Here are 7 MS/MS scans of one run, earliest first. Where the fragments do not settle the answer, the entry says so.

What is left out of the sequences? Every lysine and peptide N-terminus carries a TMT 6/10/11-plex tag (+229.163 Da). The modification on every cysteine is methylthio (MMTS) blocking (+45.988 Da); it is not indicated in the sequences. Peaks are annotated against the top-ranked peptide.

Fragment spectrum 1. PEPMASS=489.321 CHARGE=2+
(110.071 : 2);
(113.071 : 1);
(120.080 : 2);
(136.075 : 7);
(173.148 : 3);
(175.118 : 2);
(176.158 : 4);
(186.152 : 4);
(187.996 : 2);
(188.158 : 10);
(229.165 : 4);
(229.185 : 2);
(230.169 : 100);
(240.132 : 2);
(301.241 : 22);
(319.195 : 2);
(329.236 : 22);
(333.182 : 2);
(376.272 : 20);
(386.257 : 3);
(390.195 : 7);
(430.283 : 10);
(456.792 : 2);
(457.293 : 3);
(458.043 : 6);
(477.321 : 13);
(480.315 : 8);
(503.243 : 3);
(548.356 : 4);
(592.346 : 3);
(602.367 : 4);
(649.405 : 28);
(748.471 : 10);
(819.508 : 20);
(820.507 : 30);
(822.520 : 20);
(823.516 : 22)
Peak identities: no ion series assigned
Best hit: no confident match
Observed mass: 976.627 Da

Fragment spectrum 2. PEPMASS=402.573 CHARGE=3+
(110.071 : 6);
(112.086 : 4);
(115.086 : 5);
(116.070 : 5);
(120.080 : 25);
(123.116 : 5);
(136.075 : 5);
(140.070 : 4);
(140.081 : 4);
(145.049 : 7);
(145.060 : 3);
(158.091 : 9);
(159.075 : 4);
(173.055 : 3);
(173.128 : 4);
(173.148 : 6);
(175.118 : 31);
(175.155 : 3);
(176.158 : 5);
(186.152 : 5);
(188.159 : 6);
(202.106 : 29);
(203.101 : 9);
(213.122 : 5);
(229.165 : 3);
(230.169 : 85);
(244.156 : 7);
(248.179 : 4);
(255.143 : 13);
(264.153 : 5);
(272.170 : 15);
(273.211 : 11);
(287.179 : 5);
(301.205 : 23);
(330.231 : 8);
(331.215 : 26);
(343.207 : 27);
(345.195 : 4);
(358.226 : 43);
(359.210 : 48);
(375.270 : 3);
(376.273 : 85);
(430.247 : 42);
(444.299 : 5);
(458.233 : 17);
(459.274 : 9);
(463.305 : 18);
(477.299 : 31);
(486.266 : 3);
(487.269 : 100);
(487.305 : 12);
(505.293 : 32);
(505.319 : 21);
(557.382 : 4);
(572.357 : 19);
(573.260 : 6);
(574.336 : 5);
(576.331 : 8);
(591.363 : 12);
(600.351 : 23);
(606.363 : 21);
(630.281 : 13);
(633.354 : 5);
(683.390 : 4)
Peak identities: 376.273 is y1 +K | 505.319 is y2 +E | 606.363 is y3 +T | 359.210 is b1 +E | 430.247 is b2 +A | 487.269 is b3 +G | 600.351 is b4 +I | 487.305 is y2-H2O | 244.156 is y2-H2O(2+) | 683.390 is b5-H2O | 331.215 is a1 | 459.274 is a3 | 572.357 is a4 | 230.169 is whole tag
Best hit: EAGITEK
Probability correct: 90%
Molecular formula: C47[13C]8H94N10[15N]2O17
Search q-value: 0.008
Observed mass: 1204.697 Da

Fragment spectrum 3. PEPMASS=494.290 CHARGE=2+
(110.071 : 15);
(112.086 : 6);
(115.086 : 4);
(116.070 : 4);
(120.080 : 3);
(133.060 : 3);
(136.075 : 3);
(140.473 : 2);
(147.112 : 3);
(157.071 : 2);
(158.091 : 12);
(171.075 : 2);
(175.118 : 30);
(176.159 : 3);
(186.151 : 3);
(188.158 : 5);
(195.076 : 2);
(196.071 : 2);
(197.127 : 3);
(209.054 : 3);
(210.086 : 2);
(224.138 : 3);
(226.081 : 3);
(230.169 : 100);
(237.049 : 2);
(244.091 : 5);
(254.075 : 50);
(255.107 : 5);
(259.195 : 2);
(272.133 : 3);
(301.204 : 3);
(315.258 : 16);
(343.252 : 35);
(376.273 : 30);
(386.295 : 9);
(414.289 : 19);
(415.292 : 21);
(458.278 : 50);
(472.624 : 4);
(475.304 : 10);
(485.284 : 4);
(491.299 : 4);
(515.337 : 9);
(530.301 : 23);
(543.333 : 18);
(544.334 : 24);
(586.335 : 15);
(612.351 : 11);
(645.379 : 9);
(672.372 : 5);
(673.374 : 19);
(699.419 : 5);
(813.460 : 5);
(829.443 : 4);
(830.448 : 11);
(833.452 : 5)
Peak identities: 175.118 is y1 +R | 530.301 is y5 | 343.252 is b1 +L | 458.278 is b2 +D | 586.335 is b4 +GA | 699.419 is b5 +L | 813.460 is b6 +N | 158.091 is y1-NH3 | 272.133 is y2-NH3 | 315.258 is a1 | 485.284 is prec-H2O(2+) | 244.091 is internal-DGA | 112.086 is immonium R-NH3 | 230.169 is whole tag
Best hit: LDGALNR
Probability correct: 30%
Competing matches: LDGAINR (confidence 30%)
Observed mass: 986.565 Da

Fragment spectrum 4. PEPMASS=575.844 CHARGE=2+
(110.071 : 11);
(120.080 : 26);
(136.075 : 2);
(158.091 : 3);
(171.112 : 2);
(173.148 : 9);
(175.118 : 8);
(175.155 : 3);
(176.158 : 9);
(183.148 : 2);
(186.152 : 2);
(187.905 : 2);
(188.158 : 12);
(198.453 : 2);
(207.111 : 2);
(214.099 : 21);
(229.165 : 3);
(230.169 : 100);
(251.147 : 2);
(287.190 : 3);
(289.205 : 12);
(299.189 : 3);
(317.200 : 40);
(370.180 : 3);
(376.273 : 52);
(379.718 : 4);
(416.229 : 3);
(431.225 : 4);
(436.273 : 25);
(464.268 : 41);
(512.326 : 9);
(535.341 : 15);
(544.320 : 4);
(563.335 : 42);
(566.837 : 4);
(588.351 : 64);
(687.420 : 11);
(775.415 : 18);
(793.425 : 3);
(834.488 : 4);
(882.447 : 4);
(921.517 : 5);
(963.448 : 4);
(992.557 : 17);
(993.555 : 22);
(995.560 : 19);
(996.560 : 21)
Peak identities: no ion series assigned
Best hit: no confident match
Observed mass: 1149.673 Da

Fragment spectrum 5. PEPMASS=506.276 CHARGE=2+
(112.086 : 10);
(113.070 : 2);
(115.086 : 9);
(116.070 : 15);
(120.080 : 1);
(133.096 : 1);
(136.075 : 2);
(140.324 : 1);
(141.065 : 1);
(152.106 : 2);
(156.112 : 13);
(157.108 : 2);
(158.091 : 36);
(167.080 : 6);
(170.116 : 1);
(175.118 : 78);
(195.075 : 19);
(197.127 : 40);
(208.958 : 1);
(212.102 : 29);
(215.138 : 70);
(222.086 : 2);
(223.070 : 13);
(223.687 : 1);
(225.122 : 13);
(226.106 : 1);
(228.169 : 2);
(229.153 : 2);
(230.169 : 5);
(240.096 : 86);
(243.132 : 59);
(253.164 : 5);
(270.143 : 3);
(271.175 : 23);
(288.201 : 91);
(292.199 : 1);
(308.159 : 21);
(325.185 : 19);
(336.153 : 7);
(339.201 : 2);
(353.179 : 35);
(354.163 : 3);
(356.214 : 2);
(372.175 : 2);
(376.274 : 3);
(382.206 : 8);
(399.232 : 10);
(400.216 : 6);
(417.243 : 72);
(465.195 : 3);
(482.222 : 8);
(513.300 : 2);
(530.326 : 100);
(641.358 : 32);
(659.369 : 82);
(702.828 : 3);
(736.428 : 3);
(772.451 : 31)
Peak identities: no ion series assigned
Best hit: none found
Observed mass: 1010.537 Da

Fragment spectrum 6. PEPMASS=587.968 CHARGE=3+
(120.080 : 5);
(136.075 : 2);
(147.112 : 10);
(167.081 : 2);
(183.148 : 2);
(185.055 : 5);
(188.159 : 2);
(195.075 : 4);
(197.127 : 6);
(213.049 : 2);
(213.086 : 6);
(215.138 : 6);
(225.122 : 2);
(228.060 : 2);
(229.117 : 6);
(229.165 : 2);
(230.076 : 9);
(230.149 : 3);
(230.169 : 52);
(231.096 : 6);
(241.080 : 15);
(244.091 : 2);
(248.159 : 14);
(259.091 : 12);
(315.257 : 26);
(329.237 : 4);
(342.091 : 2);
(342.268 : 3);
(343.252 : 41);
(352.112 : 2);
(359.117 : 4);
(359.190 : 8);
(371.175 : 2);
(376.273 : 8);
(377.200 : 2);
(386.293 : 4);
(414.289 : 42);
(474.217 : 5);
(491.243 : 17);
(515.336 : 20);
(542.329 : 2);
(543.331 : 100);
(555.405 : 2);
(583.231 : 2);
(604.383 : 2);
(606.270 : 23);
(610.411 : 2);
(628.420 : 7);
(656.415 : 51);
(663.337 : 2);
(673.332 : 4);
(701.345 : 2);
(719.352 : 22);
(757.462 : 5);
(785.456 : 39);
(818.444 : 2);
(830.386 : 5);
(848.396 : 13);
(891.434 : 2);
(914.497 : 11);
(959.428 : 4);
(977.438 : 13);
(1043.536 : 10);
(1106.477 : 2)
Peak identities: no ion series assigned
Best hit: no confident match
Observed mass: 1760.882 Da

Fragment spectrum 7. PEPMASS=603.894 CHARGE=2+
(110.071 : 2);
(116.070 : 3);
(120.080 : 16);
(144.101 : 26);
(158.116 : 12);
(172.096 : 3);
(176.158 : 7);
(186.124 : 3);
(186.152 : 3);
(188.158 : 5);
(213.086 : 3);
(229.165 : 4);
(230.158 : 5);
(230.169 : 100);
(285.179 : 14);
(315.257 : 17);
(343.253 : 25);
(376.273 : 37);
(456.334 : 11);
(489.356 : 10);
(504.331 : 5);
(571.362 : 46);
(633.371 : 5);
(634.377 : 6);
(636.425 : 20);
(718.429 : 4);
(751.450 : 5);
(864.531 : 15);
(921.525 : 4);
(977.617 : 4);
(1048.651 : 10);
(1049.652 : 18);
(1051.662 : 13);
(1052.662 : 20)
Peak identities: no ion series assigned
Best hit: unknown
Observed mass: 1205.773 Da

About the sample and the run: Species in the dataset: Mus musculus and Rattus norvegicus. The proteins underwent trypsin digestion. The peptides were measured on Q Exactive HF.